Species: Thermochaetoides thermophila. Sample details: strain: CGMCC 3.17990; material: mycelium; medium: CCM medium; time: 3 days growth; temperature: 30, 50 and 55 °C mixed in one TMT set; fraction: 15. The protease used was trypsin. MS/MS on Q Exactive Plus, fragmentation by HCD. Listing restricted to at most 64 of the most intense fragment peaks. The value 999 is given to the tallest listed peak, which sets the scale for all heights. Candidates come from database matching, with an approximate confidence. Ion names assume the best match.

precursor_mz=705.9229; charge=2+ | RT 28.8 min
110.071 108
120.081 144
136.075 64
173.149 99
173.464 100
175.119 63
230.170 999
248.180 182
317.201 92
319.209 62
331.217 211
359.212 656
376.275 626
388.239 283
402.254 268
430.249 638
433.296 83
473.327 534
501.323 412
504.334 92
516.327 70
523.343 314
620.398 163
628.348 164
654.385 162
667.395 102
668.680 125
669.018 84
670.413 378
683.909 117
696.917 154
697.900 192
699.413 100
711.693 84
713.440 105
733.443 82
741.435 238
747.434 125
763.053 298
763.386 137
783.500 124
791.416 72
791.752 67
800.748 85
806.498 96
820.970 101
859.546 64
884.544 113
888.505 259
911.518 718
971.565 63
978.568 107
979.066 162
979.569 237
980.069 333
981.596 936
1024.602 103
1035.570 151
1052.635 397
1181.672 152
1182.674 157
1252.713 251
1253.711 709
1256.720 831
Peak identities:
mz,ion
376.28,y1
523.34,y2
670.41,y3
783.50,y4
884.54,y5
981.60,y6
1052.64,y7
359.21,b1
430.25,b2
628.35,b4
741.44,b5
888.51,b6
1035.57,b7
331.22,a1
402.25,a2
713.44,a5
696.92,parent-H2O++
120.08,immonium F
230.17,tag ion
Candidate: [TMT6plex]-EAPTIFFK[TMT6plex] 60%; alternatively [TMT6plex]-EAPTLFFK[TMT6plex] 35%
The I/L forms fit the peaks equally well.
Observed mass: 1409.831 Da